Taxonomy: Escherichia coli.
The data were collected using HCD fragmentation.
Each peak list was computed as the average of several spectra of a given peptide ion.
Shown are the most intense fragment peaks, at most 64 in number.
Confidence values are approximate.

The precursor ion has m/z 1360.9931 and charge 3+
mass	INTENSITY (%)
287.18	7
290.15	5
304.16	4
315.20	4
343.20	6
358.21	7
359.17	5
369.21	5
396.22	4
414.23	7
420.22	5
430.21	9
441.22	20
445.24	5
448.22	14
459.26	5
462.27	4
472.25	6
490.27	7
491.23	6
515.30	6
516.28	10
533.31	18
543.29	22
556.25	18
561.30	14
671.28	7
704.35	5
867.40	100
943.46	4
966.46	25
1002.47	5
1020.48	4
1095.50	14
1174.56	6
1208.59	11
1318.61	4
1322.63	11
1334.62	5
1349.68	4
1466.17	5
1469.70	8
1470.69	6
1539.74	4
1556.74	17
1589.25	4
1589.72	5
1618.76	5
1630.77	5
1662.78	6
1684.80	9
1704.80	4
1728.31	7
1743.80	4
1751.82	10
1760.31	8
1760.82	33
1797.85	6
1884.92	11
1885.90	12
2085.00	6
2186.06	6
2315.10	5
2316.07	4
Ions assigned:
867.40  y7
1760.82  y30^2
966.46  y8
543.29  b6-H2O
441.22  y3
556.25  y4
533.31  a6
1556.74  y13
561.30  b6
1095.50  y9
448.22  b5
1885.90  y16 13C
1322.63  y11
1884.92  y16
1208.59  y10
1751.82  y30-H2O^2
1684.80  y14
430.21  b5-H2O
1469.70  y12
671.28  y5
1797.85  y15
1662.78  y28^2
1470.69  y12 13C
343.20  int ATGL
2085.00  y18
491.23  int PVFM(ox)
2186.06  y19
369.21  int TGLP
704.35  int PVFM(ox)VN
420.22  a5
290.15  b3
1466.17  y25^2
1630.77  y28-CH4SO^2
1589.25  y27^2
304.16  y2
1539.74  y13-NH3
Peptide candidates:
- AFATGLPVFM(ox)VNTN(deam)TWQTSLSLQSFNLEVPVDDHER, 0.50
- AFATGLPVFM(ox)VN(deam)TNTWQTSLSLQSFNLEVPVDDHER, 0.45
The site of the modification is ambiguous.
Organism: Escherichia coli